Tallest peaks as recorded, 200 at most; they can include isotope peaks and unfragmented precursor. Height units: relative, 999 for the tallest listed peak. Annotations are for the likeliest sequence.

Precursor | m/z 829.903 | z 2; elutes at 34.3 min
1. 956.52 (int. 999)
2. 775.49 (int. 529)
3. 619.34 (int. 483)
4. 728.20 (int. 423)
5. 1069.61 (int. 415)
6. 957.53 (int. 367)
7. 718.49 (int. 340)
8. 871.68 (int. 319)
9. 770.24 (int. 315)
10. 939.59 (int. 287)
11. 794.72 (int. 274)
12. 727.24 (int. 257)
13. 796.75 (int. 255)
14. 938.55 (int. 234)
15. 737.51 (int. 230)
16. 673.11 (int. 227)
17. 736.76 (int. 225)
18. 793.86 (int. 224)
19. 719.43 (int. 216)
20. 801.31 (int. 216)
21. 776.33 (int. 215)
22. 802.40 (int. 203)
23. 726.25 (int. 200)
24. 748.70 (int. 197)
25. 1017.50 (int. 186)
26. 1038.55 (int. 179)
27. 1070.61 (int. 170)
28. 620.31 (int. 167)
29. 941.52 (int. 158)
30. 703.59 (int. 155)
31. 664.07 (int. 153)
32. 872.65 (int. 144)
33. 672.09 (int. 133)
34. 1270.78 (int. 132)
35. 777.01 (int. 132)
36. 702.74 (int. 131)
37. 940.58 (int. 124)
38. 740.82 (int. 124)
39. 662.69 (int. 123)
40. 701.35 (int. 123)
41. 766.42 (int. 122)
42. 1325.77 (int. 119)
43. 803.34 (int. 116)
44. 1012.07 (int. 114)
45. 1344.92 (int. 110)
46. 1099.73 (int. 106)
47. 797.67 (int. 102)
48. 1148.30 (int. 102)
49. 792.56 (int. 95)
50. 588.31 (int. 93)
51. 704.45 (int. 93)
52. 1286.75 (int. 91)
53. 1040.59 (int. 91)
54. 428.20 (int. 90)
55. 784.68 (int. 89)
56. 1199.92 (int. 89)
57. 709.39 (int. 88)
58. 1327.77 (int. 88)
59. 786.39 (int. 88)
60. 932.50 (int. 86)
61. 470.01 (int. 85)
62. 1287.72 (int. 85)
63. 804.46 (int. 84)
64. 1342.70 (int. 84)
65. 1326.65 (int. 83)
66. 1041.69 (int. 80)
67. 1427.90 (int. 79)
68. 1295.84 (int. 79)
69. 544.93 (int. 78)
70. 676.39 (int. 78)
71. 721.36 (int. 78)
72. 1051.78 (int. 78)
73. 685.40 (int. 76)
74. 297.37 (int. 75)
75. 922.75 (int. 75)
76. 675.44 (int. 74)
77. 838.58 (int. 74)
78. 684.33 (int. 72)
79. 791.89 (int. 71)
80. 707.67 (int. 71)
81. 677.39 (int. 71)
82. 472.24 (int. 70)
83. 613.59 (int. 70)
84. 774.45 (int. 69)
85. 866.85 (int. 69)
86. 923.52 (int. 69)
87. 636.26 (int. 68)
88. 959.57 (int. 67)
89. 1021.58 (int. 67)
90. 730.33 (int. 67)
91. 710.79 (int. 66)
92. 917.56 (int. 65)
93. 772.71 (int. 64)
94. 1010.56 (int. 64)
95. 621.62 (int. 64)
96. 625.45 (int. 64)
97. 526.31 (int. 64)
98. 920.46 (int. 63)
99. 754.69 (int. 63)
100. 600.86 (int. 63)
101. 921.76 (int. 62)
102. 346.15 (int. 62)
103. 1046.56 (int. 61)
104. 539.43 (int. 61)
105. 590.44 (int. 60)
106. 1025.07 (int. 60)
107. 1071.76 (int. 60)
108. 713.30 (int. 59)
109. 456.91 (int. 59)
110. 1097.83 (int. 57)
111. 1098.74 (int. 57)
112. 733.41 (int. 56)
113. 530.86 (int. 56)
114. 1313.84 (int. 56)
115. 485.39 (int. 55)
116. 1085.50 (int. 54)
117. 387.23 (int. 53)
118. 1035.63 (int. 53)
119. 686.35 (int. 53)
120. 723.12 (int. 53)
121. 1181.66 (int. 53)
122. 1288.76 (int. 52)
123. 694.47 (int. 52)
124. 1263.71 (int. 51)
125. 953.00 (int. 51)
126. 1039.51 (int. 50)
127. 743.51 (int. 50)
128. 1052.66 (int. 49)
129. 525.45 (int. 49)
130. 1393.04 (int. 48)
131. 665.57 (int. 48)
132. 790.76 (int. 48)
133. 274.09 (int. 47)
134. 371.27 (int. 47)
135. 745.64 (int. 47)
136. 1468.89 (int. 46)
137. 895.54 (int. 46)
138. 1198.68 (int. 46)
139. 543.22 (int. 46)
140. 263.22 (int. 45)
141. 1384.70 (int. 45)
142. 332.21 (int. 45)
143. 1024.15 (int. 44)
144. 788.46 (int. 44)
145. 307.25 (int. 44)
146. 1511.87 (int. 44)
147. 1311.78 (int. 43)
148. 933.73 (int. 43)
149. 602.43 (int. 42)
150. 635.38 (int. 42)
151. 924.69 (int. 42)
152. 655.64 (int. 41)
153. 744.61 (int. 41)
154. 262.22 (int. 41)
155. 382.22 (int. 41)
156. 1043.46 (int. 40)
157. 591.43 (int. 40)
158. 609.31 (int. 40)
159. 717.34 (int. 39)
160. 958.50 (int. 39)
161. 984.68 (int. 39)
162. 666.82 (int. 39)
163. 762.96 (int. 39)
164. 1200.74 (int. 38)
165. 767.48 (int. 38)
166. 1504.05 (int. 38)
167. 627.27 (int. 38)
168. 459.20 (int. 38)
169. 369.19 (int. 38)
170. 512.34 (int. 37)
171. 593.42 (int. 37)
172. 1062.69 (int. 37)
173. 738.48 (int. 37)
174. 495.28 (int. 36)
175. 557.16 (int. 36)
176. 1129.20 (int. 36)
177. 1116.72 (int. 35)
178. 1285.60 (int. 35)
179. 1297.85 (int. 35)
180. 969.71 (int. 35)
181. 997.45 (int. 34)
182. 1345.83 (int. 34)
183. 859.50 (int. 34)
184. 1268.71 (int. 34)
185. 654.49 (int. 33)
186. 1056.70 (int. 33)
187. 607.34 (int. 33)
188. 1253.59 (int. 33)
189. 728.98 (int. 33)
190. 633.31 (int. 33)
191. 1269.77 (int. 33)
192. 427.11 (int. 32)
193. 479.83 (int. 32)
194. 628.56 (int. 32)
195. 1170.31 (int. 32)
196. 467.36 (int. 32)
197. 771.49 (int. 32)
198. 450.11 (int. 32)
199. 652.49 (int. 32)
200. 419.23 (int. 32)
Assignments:
346.15: y3
590.44: b5
619.34: y5
620.31: y5 isotope
673.11: y11^2
685.40: b6-H2O
701.35: y6-NH3
703.59: b6
704.45: b6 isotope
718.49: y6
737.51: y12^2
938.55: y8-H2O
941.52: b8
956.52: y8
957.53: y8 isotope
1040.59: b9
1069.61: y9
1070.61: y9 isotope
1344.92: y11
1345.83: y11 isotope
Peptide call: GKEGW(+31.99)IHTVC(+57.02)INGR
P(correct): 85%
Protein: Complement factor H (CFH, P08603) | Precursor neutral mass: 1657.791 Da

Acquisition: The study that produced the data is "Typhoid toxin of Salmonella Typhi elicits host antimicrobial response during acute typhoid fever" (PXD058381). Biological source: Homo sapiens. Sample conditions: material: blood plasma, immunodepleted of 14 abundant proteins. Protein cleavage by trypsin. Instrument: LTQ Orbitrap Elite, CID. The fragment scans are low resolution (about ±0.5 m/z).